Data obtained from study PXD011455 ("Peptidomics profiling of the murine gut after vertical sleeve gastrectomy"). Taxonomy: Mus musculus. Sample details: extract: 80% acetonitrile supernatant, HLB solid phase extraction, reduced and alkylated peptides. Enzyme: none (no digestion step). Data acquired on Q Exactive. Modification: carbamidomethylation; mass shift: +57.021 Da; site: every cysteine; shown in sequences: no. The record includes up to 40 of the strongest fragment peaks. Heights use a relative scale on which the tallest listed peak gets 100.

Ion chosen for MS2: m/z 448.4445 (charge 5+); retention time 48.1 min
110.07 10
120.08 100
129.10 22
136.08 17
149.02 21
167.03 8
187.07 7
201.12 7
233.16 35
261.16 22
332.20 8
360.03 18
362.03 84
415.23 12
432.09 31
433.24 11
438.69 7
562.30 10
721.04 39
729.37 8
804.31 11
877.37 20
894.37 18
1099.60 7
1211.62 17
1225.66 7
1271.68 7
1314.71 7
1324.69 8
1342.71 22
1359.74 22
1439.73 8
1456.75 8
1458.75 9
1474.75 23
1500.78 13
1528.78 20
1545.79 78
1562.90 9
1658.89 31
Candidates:
1. FIATFIADHIRHHAKYLNA [fairly high, 90%]
Mods: none
Chemical formula: C105H156N30O25
Calculated monoisotopic mass: 2237.1858 Da
Error: +0.1 ppm
Share of listed intensity explained: 54%
Backbone bonds with an ion: 7 of 18
From protein: S-formylglutathione hydrolase (Esd, Q9R0P3)
Position in protein: 264-282
Protein's organism: Mus musculus
Observed mass: 2237.186 Da
Residues whose order the peaks leave open: F1-I2, H9-A19
Labelled peaks: 110.07 = imm(H) | 120.08 = imm(F) | 136.08 = imm(Y) | 187.07 = y2-NH3 | 233.16 = a2 | 261.16 = b2 | 332.20 = b3 | 415.23 = b4-H2O | 433.24 = b4 | 562.30 = b5-H2O | 729.37 = y12-NH3^2 | 1342.71 = y11-NH3 | 1359.74 = y11 | 1456.75 = y12-H2O | 1474.75 = y12 | 1528.78 = y13-NH3 | 1545.79 = y13 | 1658.89 = y14